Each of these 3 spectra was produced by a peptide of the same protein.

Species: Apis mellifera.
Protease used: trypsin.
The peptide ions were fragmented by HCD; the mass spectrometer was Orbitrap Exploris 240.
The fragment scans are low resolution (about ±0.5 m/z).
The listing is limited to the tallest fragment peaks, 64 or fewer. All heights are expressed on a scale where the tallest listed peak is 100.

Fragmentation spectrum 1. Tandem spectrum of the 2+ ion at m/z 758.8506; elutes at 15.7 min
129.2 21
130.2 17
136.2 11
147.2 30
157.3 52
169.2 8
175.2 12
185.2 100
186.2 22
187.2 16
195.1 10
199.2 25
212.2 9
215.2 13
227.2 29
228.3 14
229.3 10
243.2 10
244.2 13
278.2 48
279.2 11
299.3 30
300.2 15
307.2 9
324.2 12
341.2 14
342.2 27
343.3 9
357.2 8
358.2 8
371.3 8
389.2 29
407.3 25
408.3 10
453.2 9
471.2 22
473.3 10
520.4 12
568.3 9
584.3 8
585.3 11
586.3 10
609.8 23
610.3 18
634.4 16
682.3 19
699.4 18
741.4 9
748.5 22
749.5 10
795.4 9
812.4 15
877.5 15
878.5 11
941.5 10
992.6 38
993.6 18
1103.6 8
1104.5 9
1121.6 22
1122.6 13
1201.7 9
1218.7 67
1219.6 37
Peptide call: IANPEDENNIEMK (99%)
Peaks accounted for:
129.2,y1-18
147.2,y1
157.3,a2
185.2,b2
278.2,y2
299.3,b3
389.2,y3-18
407.3,y3
520.4,y4
609.8,y10(2+)
634.4,y5
748.5,y6
749.5,y6 M+1
877.5,y7
992.6,y8
993.6,y8 M+1
1103.6,y9-18
1104.5,y9-17
1121.6,y9
1122.6,y9 M+1
1218.7,y10
1219.6,y10 M+1

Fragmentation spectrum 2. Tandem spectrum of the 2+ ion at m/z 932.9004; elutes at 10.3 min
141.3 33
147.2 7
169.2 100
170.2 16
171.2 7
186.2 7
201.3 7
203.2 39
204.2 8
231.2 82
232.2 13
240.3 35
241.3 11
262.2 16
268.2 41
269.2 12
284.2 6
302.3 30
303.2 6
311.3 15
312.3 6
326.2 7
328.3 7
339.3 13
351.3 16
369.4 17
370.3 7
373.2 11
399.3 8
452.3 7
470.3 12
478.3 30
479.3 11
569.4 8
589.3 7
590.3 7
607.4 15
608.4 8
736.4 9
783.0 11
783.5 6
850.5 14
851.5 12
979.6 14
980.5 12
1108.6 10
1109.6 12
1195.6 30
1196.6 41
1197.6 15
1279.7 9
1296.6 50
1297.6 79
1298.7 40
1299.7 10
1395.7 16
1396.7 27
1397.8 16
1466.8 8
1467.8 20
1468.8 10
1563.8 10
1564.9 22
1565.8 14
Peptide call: TEAPAVTSEENEESEDK (99%)
Peaks accounted for:
147.2,y1
203.2,a2
231.2,b2
262.2,y2
284.2,b3-18
302.3,b3
373.2,y3-18
399.3,b4
452.3,b5-18
470.3,b5
478.3,y4
479.3,y4 M+1
569.4,b6
607.4,y5
736.4,y6
850.5,y7
979.6,y8
1108.6,y9
1195.6,y10
1279.7,y11-17
1296.6,y11
1395.7,y12
1466.8,y13
1563.8,y14

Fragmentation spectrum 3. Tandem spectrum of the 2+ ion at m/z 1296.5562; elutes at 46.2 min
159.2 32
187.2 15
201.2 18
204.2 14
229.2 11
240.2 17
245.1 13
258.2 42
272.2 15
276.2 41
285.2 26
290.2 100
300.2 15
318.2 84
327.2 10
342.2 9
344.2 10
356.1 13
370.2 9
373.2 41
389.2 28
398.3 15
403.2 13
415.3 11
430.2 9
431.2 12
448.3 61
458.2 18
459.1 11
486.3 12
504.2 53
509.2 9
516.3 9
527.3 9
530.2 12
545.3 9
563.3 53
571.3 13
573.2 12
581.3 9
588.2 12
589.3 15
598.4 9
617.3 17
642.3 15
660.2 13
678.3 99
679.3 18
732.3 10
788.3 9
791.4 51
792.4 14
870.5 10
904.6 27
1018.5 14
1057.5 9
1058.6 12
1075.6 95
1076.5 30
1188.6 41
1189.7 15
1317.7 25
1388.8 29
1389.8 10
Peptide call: MWADIDNDNEAEIGNLIDDGDEK (99%)
Peaks accounted for:
159.2,W immonium
258.2,y2-18
276.2,y2
290.2,a2
300.2,b2-18
318.2,b2
389.2,b3
448.3,y4
486.3,b4-18
504.2,b4
545.3,y5-18
563.3,y5
589.3,a5
617.3,b5
678.3,y6
679.3,y6 M+1
732.3,b6
791.4,y7
792.4,y7 M+1
904.6,y8
1018.5,y9
1057.5,y10-18 or b9-18
1058.6,y10-17 or b9-17
1075.6,y10
1076.5,y10 M+1
1188.6,y11
1189.7,y11 M+1
1317.7,y12
1388.8,y13
1389.8,y13 M+1

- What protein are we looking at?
  Zinc finger protein on ecdysone puffs isoform X1 (LOC408565, A0A7M7R4I6).

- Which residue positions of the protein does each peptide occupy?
  TEAPAVTSEENEESEDK (234-250), IANPEDENNIEMK (623-635), MWADIDNDNEAEIGNLIDDGDEK (697-719).

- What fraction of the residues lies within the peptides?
  covered=53; length=760 residues; coverage=7%